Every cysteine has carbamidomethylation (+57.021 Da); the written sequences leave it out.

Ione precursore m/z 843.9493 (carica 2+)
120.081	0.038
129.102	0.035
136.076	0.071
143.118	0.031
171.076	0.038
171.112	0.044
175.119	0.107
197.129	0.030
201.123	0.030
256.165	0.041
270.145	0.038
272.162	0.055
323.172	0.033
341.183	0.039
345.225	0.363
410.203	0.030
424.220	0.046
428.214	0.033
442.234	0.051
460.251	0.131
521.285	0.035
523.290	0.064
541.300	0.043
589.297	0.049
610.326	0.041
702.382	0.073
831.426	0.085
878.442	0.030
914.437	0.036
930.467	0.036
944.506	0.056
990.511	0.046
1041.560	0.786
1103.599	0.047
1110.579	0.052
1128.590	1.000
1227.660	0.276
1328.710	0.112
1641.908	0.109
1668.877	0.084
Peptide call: LGTSTVSPIELEN[+0.9840]AVR
Match confidence: very strong
Lower-ranked matches: none found
Chemical formula: C72H123N19O27 | Error: +0.3 ppm | Explained intensity: 79% | Bonds covered: 12 of 15 | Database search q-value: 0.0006
Matched peaks: 175.119: y1, 345.225: y3, 460.251: y4, 589.297: y5, 702.382: y6, 831.426: y7, 944.506: y8, 1041.560: y9, 521.285: y9^2, 1128.590: y10, 1328.710: y12, 171.112: b2, 272.162: b3, 1227.660: b12, 1110.579: y10-H2O, 341.183: b4-H2O, 442.234: b5-H2O, 541.300: b6-H2O, 143.118: a2, 201.123: internal TV

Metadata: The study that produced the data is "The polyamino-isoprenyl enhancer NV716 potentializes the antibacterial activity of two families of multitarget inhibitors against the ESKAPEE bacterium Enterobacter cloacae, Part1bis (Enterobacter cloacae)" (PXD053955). The sample material stems from Enterobacter cloacae. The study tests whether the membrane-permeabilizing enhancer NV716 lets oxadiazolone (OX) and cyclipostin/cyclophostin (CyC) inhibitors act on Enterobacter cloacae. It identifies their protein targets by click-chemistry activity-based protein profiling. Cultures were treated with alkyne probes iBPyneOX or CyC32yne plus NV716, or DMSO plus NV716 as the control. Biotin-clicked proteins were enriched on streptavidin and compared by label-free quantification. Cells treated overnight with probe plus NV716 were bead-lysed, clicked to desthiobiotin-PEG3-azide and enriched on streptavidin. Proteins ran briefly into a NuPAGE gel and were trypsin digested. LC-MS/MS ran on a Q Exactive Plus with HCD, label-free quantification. Sample conditions: strain: ATCC 23355; material: cell lysate; extract: streptavidin enrichment of click-labelled proteins. Digestion of the proteins employed trypsin. The mass spectrometer was Q Exactive Plus. Fragments with a clear isotope pattern were recalculated as singly charged ions.